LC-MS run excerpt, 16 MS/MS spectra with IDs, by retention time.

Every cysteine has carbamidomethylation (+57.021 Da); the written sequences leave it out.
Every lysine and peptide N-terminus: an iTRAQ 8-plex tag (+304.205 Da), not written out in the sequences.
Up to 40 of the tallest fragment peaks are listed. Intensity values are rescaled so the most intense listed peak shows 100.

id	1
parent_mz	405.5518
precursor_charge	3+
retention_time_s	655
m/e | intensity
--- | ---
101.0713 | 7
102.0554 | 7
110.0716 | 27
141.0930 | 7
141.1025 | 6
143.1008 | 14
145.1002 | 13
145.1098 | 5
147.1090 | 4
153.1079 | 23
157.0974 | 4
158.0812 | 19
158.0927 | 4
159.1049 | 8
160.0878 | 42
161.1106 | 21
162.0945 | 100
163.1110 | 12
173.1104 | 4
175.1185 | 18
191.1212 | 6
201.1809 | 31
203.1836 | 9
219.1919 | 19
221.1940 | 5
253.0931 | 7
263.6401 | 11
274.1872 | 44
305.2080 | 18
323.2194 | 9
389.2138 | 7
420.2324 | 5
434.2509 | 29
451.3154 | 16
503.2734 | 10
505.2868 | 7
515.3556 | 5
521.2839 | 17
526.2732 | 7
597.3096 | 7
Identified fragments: 110.0716 is imm(H), 158.0927 is y1-NH3+, 175.1185 is y1+, 263.6401 is y4++, 274.1872 is y2+, 389.2138 is y3+, 503.2734 is b2-H2O+, 521.2839 is b2+, 526.2732 is y4+, 597.3096 is y5+
Candidates:
1. TDPAHDVR - very strong, 99%

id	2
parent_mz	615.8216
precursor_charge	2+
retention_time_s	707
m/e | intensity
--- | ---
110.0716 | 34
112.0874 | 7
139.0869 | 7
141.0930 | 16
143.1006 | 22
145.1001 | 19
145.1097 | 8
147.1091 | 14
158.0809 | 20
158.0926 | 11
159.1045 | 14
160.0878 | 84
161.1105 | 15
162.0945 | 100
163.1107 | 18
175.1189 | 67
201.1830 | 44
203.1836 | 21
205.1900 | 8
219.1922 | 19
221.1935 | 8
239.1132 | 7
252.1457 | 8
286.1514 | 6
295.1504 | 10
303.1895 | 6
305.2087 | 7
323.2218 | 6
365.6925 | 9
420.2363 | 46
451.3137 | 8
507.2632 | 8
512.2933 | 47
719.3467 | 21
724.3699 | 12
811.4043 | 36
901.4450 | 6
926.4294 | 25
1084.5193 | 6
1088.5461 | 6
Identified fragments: 110.0716 is imm(H), 112.0874 is imm(R-NH3), 158.0926 is y1-NH3+, 175.1189 is y1+, 295.1504 is y2-NH3+, 305.2087 is tag ion, 420.2363 is b1+, 507.2632 is b2+, 512.2933 is y4+, 719.3467 is b4+, 724.3699 is y6+, 811.4043 is y7+, 901.4450 is b6-H2O+
Candidates:
1. DSPDVTHR - very strong, 99%

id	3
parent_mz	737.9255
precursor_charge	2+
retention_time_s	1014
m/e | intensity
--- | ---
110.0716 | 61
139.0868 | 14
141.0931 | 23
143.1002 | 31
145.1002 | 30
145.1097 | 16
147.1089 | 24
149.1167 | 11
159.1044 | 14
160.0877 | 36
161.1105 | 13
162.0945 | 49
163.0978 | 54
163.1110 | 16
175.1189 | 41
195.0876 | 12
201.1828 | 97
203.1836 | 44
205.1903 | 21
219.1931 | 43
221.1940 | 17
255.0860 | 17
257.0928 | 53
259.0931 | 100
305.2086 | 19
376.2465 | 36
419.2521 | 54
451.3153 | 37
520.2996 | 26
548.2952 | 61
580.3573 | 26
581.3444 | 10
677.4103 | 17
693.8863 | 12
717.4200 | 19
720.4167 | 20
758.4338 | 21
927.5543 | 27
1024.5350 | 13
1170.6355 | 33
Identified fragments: 110.0716 is imm(H), 419.2521 is b1+, 451.3153 is y1+, 520.2996 is a2+, 548.2952 is b2+, 580.3573 is y2+, 717.4200 is y3+, 758.4338 is b4+, 927.5543 is y5+, 1024.5350 is b6+
Candidates:
1. NEPLHEK - very strong, 99%

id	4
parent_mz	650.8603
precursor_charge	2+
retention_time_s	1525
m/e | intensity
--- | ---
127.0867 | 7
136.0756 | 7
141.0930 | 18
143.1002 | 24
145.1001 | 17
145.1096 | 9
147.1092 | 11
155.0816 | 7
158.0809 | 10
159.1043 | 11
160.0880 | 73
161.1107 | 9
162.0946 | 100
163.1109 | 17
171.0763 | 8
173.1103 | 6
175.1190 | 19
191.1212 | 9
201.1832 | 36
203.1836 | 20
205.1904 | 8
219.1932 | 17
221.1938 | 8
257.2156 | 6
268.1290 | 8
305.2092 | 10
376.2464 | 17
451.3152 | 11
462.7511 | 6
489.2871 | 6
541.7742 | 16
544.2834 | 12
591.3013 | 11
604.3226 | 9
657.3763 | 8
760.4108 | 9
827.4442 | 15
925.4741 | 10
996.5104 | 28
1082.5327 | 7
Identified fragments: 136.0756 is imm(Y), 175.1190 is y1+, 376.2464 is b1+, 925.4741 is y8+
Candidates:
1. AGYQSTLTR - strong, 90%

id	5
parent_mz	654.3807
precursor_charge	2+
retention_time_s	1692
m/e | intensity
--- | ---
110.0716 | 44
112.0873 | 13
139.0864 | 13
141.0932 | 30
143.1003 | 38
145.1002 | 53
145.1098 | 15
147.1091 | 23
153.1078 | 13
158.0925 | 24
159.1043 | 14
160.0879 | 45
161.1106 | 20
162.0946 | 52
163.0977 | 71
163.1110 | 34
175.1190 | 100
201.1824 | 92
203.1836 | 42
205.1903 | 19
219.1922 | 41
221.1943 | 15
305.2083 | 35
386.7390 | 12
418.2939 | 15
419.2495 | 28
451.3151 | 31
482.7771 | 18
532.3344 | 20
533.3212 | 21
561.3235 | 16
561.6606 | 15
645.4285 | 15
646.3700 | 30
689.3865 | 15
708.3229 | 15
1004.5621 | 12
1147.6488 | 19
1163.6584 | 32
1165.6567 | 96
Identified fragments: 112.0873 is imm(R-NH3), 158.0925 is y1-NH3+, 175.1190 is y1+, 419.2495 is b1+, 532.3344 is b2+, 645.4285 is b3+
Candidates:
1. NILVSSAGSR - strong, 90%

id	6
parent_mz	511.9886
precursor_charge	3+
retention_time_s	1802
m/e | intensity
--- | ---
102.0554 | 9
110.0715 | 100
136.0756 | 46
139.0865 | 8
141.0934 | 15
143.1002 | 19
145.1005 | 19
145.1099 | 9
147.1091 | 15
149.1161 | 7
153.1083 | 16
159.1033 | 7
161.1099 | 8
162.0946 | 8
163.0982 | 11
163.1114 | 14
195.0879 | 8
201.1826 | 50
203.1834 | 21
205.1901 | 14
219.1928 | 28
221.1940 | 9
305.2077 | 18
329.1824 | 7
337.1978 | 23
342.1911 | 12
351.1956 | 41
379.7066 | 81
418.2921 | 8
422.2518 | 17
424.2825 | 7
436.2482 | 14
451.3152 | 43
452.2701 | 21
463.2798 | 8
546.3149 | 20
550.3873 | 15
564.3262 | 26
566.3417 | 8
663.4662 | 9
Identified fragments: 110.0715 is imm(H), 195.0879 is HG internal, 342.1911 is b4-H2O++, 351.1956 is b4++, 379.7066 is b5++, 436.2482 is b6++, 451.3152 is y1+, 463.2798 is b2+, 546.3149 is b3-H2O+, 550.3873 is y2+, 564.3262 is b3+, 663.4662 is y3+
Candidates:
1. TGTHGLLVK - very strong, 99%

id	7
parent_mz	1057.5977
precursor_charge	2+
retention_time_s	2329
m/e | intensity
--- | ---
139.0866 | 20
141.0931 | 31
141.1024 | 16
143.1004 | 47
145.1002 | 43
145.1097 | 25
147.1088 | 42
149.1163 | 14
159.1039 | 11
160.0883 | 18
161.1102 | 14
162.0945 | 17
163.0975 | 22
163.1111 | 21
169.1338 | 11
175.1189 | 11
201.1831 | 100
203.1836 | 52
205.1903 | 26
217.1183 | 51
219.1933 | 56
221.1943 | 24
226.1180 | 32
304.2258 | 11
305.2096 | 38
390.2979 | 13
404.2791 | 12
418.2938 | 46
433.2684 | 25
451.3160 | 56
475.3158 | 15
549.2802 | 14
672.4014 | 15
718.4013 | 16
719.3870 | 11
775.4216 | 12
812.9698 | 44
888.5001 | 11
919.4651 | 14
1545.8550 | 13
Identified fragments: 305.2096 is tag ion, 390.2979 is a1+, 418.2938 is b1+, 451.3160 is y1+, 475.3158 is b2+, 718.4013 is b4+, 775.4216 is b5+, 888.5001 is b6+
Candidates:
1. IGQDGISTSATTNLK - strong, 90%

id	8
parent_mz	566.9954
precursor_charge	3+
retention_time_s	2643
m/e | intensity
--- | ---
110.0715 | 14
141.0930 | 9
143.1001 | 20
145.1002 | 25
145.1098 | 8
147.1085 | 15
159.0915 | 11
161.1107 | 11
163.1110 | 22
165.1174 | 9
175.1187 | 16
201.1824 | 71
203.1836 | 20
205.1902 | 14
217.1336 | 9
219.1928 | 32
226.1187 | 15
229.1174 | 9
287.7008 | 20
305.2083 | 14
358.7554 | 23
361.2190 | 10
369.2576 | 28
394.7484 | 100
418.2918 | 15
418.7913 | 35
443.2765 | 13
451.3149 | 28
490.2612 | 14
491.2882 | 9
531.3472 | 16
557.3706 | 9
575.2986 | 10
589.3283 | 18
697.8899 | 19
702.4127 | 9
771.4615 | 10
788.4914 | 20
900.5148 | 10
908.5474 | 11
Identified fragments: 159.0915 is imm(W), 451.3149 is y1+, 491.2882 is b1+, 575.2986 is b6++
Candidates:
1. WERPFEVK - strong, 90%

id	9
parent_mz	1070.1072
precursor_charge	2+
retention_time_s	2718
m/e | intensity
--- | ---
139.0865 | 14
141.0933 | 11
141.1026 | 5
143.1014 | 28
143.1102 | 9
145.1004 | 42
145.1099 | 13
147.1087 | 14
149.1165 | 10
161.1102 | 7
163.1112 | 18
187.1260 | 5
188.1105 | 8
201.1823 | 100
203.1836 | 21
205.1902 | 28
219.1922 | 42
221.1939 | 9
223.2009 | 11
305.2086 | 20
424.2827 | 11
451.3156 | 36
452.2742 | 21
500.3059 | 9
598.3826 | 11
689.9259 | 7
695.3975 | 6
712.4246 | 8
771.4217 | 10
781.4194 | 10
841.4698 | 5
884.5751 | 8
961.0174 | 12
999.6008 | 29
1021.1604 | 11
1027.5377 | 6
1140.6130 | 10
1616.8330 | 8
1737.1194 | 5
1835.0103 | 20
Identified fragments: 305.2086 is tag ion, 424.2827 is a1+, 451.3156 is y1+, 452.2742 is b1+, 598.3826 is y2+, 695.3975 is y3-NH3+, 712.4246 is y3+, 771.4217 is b8++, 841.4698 is y4+, 884.5751 is b2+, 999.6008 is b3+, 1027.5377 is y6+, 1140.6130 is y7+
Candidates:
1. FKDLGEENFK - very strong, 99%

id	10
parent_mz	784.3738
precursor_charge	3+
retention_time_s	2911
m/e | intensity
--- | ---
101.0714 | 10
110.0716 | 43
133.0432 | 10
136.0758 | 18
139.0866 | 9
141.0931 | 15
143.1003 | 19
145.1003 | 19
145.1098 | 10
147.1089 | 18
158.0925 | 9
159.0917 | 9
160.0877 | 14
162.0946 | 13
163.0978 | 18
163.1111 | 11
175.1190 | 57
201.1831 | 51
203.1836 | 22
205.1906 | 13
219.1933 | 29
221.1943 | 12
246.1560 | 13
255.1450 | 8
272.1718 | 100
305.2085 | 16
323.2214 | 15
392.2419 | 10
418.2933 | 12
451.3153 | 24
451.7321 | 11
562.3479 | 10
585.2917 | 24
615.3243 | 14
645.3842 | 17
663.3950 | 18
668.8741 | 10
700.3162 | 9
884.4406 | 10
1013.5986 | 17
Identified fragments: 101.0714 is imm(Q), 110.0716 is imm(H), 133.0432 is imm(C(cam)), 158.0925 is y1-NH3+, 175.1190 is y1+, 392.2419 is b1+, 562.3479 is b3+, 585.2917 is y4+, 645.3842 is b4-H2O+, 663.3950 is b4+, 700.3162 is y5+, 884.4406 is y7+
Candidates:
1. SLGTIQQCCDAIDHLCR - strong, 90%

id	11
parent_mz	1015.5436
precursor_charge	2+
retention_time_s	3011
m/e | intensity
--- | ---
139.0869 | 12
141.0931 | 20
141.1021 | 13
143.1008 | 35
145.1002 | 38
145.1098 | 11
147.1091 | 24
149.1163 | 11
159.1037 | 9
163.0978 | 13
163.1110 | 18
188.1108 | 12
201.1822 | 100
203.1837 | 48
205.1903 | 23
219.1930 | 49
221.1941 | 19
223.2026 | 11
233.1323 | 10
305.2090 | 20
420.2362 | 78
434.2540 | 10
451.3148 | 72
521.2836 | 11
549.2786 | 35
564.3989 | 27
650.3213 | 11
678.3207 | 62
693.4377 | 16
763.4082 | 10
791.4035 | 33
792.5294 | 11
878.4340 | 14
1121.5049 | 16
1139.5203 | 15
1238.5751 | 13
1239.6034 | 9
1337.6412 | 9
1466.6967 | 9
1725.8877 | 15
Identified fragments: 305.2090 is tag ion, 420.2362 is b1+, 451.3148 is y1+, 521.2836 is a2+, 549.2786 is b2+, 564.3989 is y2+, 650.3213 is a3+, 678.3207 is b3+, 693.4377 is y3+, 763.4082 is a4+, 791.4035 is b4+, 878.4340 is b5+, 1121.5049 is b7-H2O+, 1139.5203 is b7+, 1238.5751 is b8+, 1337.6412 is b9+, 1466.6967 is b10+
Candidates:
1. DEELSCTVVELK - very strong, 99%

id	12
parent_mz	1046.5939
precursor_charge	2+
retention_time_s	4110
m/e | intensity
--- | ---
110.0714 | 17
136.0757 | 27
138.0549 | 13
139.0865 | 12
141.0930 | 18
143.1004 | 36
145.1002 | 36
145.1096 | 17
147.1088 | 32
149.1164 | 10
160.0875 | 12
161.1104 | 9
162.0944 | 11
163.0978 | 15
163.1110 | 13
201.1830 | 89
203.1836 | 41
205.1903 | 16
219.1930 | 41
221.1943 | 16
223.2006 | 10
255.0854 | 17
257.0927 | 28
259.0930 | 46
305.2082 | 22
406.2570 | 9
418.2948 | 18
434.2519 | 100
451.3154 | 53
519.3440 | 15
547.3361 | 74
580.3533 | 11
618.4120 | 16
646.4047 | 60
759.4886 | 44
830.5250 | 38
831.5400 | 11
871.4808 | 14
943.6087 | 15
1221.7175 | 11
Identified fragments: 136.0757 is imm(Y), 406.2570 is a1+, 434.2519 is b1+, 451.3154 is y1+, 519.3440 is a2+, 547.3361 is b2+, 580.3533 is y2+, 618.4120 is a3+, 646.4047 is b3+, 759.4886 is b4+, 830.5250 is b5+, 871.4808 is y4+, 943.6087 is b6+
Candidates:
1. ELVLALYDYQEK - very strong, 99%

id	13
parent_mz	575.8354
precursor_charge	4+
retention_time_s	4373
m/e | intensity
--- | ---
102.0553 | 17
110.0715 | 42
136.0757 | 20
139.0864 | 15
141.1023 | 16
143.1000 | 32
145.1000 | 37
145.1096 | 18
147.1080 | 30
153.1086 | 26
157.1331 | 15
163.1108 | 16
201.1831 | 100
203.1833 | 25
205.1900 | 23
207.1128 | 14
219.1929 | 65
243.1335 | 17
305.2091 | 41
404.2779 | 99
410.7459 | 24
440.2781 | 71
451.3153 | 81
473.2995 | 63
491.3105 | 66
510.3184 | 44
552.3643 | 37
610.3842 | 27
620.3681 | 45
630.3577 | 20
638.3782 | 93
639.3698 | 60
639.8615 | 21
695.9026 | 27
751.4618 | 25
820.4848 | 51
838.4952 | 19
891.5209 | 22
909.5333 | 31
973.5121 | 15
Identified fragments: 102.0553 is imm(E), 305.2091 is tag ion, 404.2779 is b1+, 451.3153 is y1+, 473.2995 is b2-H2O+, 491.3105 is b2+, 610.3842 is a3+, 620.3681 is b3-H2O+, 638.3782 is b3+, 751.4618 is b4+
Candidates:
1. VSFLQITGGALEESLK - strong, 90%

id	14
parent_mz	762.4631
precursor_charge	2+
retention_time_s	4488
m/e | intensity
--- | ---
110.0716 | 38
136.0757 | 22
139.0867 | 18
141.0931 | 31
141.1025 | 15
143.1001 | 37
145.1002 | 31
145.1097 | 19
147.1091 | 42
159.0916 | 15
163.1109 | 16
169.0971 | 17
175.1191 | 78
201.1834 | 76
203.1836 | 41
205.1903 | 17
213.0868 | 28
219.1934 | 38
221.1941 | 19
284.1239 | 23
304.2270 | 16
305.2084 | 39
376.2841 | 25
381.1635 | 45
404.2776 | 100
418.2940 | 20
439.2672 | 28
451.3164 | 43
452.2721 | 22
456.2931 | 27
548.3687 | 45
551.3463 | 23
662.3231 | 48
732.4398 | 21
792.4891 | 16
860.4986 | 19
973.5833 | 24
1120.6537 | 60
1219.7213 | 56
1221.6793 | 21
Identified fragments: 136.0757 is imm(Y), 175.1191 is y1+, 376.2841 is a1+, 404.2776 is b1+, 439.2672 is y4-NH3+, 456.2931 is y4+, 551.3463 is b2+, 732.4398 is y6+, 792.4891 is b4+, 860.4986 is y7+, 973.5833 is y8+, 1120.6537 is y9+
Candidates:
1. VFLQYLPAIR - very strong, 99%

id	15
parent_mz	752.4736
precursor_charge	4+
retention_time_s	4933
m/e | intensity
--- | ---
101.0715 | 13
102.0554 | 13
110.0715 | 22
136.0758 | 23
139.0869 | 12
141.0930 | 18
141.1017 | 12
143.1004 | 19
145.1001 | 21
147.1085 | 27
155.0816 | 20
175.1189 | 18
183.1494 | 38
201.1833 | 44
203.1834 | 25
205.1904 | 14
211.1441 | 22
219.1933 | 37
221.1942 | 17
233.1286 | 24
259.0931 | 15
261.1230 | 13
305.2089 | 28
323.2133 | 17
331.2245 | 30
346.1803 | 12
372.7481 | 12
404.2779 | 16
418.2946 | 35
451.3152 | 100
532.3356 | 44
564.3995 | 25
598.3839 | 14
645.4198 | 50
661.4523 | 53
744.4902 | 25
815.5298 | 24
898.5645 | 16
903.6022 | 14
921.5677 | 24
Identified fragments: 136.0758 is imm(Y), 155.0816 is PG internal, 183.1494 is PL-CO internal, 211.1441 is PL internal, 233.1286 is PY-CO internal, 261.1230 is PY internal, 305.2089 is tag ion, 418.2946 is b1+, 451.3152 is y1+, 532.3356 is b2+, 564.3995 is y2+, 645.4198 is b3+, 661.4523 is y3+, 744.4902 is b4+, 815.5298 is b5+, 898.5645 is b6-H2O+, 921.5677 is y5+
Candidates:
1. LNLVATPLFLKPGIPYPIK - very strong, 99%

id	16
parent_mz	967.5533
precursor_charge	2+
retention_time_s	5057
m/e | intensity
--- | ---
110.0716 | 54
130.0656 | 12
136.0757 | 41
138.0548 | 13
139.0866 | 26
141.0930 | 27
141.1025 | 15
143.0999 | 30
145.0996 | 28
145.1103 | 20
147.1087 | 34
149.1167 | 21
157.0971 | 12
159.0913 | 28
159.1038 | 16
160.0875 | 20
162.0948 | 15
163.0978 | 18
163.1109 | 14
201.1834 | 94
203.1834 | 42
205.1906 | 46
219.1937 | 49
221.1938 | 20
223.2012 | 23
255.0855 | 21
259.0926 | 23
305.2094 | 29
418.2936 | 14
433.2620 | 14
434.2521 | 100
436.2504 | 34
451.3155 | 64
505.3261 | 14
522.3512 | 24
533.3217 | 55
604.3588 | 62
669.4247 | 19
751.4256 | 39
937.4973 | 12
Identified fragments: 159.0913 is imm(W), 305.2094 is tag ion, 434.2521 is b1+, 451.3155 is y1+, 505.3261 is a2+, 522.3512 is y2+, 533.3217 is b2+, 604.3588 is b3+, 669.4247 is y3+, 751.4256 is b4+, 937.4973 is b5+
Candidates:
1. EVAFWTNLFAK - very strong, 99%

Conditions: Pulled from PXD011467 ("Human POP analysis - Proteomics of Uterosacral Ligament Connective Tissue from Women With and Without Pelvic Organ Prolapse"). Sample source (organism): Homo sapiens. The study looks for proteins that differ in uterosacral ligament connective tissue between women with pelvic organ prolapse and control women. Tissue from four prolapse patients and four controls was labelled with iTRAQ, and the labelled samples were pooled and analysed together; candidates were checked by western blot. The sample: material: uterosacral ligament connective tissue. The protease here was trypsin. Recorded on Q Exactive.